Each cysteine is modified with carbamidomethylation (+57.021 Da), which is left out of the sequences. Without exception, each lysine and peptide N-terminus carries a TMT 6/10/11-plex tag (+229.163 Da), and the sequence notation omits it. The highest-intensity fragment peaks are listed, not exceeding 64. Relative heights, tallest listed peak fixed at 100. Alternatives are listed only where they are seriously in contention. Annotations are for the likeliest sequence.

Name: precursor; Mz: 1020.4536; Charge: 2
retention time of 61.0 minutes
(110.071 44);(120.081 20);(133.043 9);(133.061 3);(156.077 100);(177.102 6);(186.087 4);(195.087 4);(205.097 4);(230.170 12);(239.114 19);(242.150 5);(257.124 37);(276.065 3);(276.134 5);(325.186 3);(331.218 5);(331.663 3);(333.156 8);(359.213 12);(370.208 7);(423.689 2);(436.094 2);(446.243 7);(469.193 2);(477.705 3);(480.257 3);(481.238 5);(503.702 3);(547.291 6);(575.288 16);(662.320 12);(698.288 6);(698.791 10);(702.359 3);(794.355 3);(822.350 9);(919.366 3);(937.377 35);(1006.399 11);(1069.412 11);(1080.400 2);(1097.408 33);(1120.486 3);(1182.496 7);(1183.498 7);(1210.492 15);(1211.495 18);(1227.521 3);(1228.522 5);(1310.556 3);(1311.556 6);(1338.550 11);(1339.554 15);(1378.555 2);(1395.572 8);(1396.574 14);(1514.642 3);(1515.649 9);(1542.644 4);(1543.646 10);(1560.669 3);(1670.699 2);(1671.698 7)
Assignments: 156.077 [y1]; 257.124 [y2]; 370.208 [y3]; 702.359 [y6]; 359.213 [b1]; 446.243 [b2]; 575.288 [b3]; 662.320 [b4]; 822.350 [b5]; 937.377 [b6]; 1097.408 [b7]; 1210.492 [b8]; 1338.550 [b9]; 1395.572 [b10]; 1542.644 [b11]; 1670.699 [b12]; 239.114 [y2-18]; 480.257 [y4-18]; 481.238 [y4-17]; 919.366 [b6-18]; 1378.555 [b10-17]; 331.218 [a1]; 547.291 [a3]; 794.355 [a5]; 1069.412 [a7]; 1182.496 [a8]; 1310.556 [a9]; 1514.642 [a11]; 177.102 [GF-28 internal]; 186.087 [QG internal]; 205.097 [GF internal]; 242.150 [LQ internal]; 276.065 [CD internal]; 276.134 [FQ internal]; 333.156 [QGF internal]; 436.094 [CDC internal]; 110.071 [H immonium]; 120.081 [F immonium]; 133.043 [C(cam) immonium]; 230.170 [tag ion]; 1183.498 [a8 13C]; 1211.495 [b8 13C]; 1339.554 [b9 13C]
First choice: ESESCDCLQGFQLTH - 99%
Monoisotopic mass: 2038.8927 Da
Matched intensity: 83%
Backbone bonds with an ion: 14 of 14
Measured neutral mass: 2038.893 Da

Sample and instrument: Sample origin: Homo sapiens. The proteins had been digested by trypsin. Ions fragmented via HCD.